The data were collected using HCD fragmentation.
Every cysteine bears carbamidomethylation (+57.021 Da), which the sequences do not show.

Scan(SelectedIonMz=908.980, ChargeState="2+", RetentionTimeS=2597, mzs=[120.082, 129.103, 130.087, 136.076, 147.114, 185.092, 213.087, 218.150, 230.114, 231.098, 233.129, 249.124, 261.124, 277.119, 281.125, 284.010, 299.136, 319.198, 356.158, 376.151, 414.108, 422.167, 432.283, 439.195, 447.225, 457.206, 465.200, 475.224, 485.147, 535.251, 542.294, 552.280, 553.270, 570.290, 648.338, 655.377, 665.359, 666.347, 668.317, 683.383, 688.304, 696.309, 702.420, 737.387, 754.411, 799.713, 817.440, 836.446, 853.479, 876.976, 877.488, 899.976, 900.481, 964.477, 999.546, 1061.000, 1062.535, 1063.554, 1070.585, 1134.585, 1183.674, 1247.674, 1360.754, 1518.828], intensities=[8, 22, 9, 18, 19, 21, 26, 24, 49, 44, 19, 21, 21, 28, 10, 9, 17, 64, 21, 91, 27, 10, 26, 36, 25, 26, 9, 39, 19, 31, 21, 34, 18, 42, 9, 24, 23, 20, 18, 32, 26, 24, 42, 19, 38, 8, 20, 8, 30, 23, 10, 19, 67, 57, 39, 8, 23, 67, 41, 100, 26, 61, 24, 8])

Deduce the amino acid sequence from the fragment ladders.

Precursor m/z 908.980 at 2+ works out to 1815.945 Da neutral mass.

y series read C-terminus first; origin at water plus a proton (19.018):
y1 147.114: +128.096 = K
y2 218.150: +71.036 = A
y3 319.198: +101.048 = T
y4 432.283: +113.085 = L/I
y? 702.420: +270.137 = maybe N + R; order not shown
y? 817.440: +115.020 = D
y? 964.477: +147.037 = M(+15.99)
y? 1063.554: +99.077 = V
y? 1134.585: +71.031 = A
y? 1247.674: +113.089 = L/I
y? 1360.754: +113.080 = L/I
y? 1518.828: +158.074 = maybe A + S, or G + T; order not shown
Beyond the last y ion, up to the whole peptide (MH+): 298.12 = a stretch that the mass alone does not identify

Stepping through the b ions from the N-terminus, beginning from a proton (1.007):
b2 185.092: +184.085 = maybe P + S; order not shown
b3 299.136: +114.044 = N
b4 356.158: +57.022 = G
b5 457.206: +101.048 = T
b6 570.290: +113.084 = L/I
b7 683.383: +113.093 = L/I
b8 754.411: +71.028 = A
b9 853.479: +99.068 = V

Together the steps give (184.085 Da)NGTLLAVM(ox)D(270.137 Da)LTAK, with each open stretch written as its mass. I and L are not distinguished.

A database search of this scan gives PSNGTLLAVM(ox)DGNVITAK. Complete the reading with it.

Gap 184.085 -> PS (184.085)
Gap 270.137 -> GNV (270.133)
Total: 1815.940 Da calculated, 1815.945 Da from the precursor.

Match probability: 0.99
Explained peaks:
* 147.114 = y1
* 218.150 = y2
* 319.198 = y3
* 432.283 = y4
* 702.420 = y7
* 817.440 = y8
* 964.477 = y9
* 1063.554 = y10
* 1134.585 = y11
* 1247.674 = y12
* 1360.754 = y13
* 1518.828 = y15
* 185.092 = b2
* 299.136 = b3
* 356.158 = b4
* 457.206 = b5
* 570.290 = b6
* 683.383 = b7
* 754.411 = b8
* 853.479 = b9
* 129.103 = y1-H2O
* 130.087 = y1-NH3
* 900.481 = y9-CH4SO
* 999.546 = y10-CH4SO
* 1070.585 = y11-CH4SO
* 1183.674 = y12-CH4SO
* 281.125 = b3-H2O
* 439.195 = b5-H2O
* 552.280 = b6-H2O
* 553.270 = b6-NH3
* 665.359 = b7-H2O
* 666.347 = b7-NH3
* 737.387 = b8-NH3
* 836.446 = b9-NH3
* 542.294 = a6
* 655.377 = a7
* 876.976 = p-CH4SO(2+)
* 899.976 = p-H2O(2+)